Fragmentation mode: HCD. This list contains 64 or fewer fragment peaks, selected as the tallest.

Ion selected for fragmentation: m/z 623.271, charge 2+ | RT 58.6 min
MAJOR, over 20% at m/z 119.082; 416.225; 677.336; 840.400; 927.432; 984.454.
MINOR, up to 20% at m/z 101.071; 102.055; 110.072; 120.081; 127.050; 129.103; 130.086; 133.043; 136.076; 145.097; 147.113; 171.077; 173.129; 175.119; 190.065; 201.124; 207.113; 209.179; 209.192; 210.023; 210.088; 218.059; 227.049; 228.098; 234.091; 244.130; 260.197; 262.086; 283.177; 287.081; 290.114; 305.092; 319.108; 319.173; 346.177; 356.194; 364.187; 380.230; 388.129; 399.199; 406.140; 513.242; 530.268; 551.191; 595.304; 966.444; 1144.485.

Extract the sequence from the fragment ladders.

Neutral precursor mass: 1244.527 Da, from m/z 623.271 at charge 2+.

y ions read from the C-terminal end; the starting point is water plus a proton (19.018):
y1 175.119: +156.101 = R
y3 319.173: +144.054 = a gap (could be G + S, in either order)
y4 416.225: +97.052 = P
y5 530.268: +114.043 = N
y6 677.336: +147.068 = F
y7 840.400: +163.064 = Y
y8 927.432: +87.032 = S
y9 984.454: +57.022 = G
y10 1144.485: +160.031 = C(+57.02)
How far from the last y ion to MH+? 101.05 = T

b ladder, starting at 1.007 for a proton, read from the N-terminus:
b2 262.086: +261.079 = a gap (could be C(+57.02) + T, or M(+15.99) + N, in either order)
b3 319.108: +57.022 = G
b4 406.140: +87.032 = S

That gives TC[Carbamidomethyl]GSYFNP[144.054 Da]R; these steps do not settle the rest.

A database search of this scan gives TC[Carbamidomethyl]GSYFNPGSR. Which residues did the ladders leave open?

GS accounts for the 144.054 gap (calc. 144.053).
Calculated mass 1244.524 Da; observed 1244.527 Da.

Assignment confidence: secure, 99%
What each peak is: imm F = 120.081, imm C(cam) = 133.043, imm Y = 136.076, y1 = 175.119, C[Carbamidomethyl]G-CO internal = 190.065, C[Carbamidomethyl]G internal = 218.059, a2 = 234.091, b2 = 262.086, C[Carbamidomethyl]GS-H2O internal = 287.081, C[Carbamidomethyl]GS internal = 305.092, b3 = 319.108, y3 = 319.173, b4-H2O = 388.129, y4-NH3 = 399.199, b4 = 406.140, y4 = 416.225, y5-NH3 = 513.242, y5 = 530.268, b5-H2O = 551.191, y6 = 677.336, y7 = 840.400, y8 = 927.432, y9-H2O = 966.444, y9 = 984.454, y10 = 1144.485